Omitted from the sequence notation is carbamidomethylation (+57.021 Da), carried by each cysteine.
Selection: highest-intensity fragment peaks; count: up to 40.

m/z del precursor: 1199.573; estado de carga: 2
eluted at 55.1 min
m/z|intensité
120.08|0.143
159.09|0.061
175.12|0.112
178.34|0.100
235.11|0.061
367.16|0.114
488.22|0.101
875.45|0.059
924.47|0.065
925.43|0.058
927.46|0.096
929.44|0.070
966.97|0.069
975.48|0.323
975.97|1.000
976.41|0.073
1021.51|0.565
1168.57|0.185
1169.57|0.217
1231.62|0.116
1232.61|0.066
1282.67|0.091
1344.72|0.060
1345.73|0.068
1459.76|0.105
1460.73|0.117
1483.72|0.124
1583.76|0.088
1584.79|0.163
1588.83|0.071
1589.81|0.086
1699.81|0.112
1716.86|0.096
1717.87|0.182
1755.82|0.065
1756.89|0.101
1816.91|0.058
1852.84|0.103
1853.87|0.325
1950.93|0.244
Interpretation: VNFSPPGDTSN[+0.9840]LFPGTWYLER
Certainty: 55%
Alternative assignments: none found
Precursor neutral mass: 2397.131 Da
Fragment annotation:
m/z 975.97: y17++
m/z 1021.51: y8
m/z 1853.87: y16
m/z 1950.93: y17
m/z 1169.57: y9 iso1
m/z 1168.57: y9
m/z 1584.79: y13
m/z 120.08: F immonium
m/z 1483.72: y12
m/z 367.16: internal PPGD
m/z 1699.81: y14
m/z 175.12: y1
m/z 927.46: y16++
m/z 966.97: y17-H2O++
m/z 924.47: y7
m/z 159.09: W immonium
m/z 235.11: internal FS

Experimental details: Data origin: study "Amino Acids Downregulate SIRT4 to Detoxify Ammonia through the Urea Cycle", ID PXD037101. Biological source: Mus musculus. The sample: material: liver; extract: carbamyl-lysine peptide immunoenrichment. Enzyme used for proteolysis: trypsin. Instrument: Orbitrap Fusion Lumos (fragmentation by HCD).